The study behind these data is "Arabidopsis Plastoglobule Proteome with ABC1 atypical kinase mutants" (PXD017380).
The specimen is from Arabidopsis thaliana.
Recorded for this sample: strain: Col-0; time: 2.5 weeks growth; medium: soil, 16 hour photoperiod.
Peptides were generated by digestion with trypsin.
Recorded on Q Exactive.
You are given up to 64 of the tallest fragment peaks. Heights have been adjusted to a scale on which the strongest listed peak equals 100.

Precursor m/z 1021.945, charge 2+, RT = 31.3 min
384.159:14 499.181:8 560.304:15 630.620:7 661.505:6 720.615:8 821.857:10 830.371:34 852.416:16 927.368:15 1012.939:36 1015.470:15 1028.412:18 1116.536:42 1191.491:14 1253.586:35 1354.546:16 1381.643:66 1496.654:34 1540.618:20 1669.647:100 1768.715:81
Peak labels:
y5	560.304
y7	852.416
y8	1015.470
y9	1116.536
y10	1253.586
y12	1381.643
y13	1496.654
y14^2+	830.371
b3	384.159
b8	927.368
b9	1028.412
b10	1191.491
b11	1354.546
b13	1540.618
b14	1669.647
b15	1768.715
y14-NH3^2+	821.857
p-H2O^2+	1012.939
GYYD internal	499.181
Potential peptides: {"YGYYDGAHTYYEGEVQK": "99%"}
Modified residues: none | Molecular formula: C94H123N21O31 | Share of listed intensity explained: 97% | Bond coverage: 12 of 16 | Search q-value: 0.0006 | Neutral mass: 2041.875 Da | Order not fixed by the main ion series: Y1-Y3, G6-A7, Q16-K17